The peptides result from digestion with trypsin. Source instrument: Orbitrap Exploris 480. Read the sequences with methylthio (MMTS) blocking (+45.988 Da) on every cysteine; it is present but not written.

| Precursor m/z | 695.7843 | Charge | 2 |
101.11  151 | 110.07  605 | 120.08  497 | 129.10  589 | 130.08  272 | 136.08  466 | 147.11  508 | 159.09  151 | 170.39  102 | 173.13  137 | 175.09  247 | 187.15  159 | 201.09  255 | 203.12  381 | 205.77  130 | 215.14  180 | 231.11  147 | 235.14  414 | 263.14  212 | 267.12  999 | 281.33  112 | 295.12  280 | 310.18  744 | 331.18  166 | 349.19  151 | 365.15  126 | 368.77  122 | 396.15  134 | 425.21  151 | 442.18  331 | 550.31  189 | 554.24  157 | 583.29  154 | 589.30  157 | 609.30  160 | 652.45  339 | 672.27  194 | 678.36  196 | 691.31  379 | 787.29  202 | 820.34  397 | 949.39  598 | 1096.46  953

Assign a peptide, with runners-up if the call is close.
M(+15.99)FFEEHEDYK
How sure: very high
Close rivals: nothing close

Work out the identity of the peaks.
y1 +K (147.11), y2 +Y (310.18), y3 +D (425.21), y4 +E (554.24), y5 +H (691.31), y6 +E (820.34), y7 +E (949.39), y8 +F (1096.46), b2 +M(+15.99)F (295.12), b3 +F (442.18), y1-H2O (129.10), b2-CH4SO (231.11), a2 (267.12), int(EEH) (396.15), Imm-K (101.11), Imm-H (110.07), Imm-F (120.08), Imm-Y (136.08)

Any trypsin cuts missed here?
No missed sites.

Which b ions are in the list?
b2 and b3.

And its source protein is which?
Ferredoxin--NADP reductase, leaf isozyme 1, chloroplastic (LFNR1, Q9FKW6), residues 230 to 239 (other genes whose proteins hold it: 4).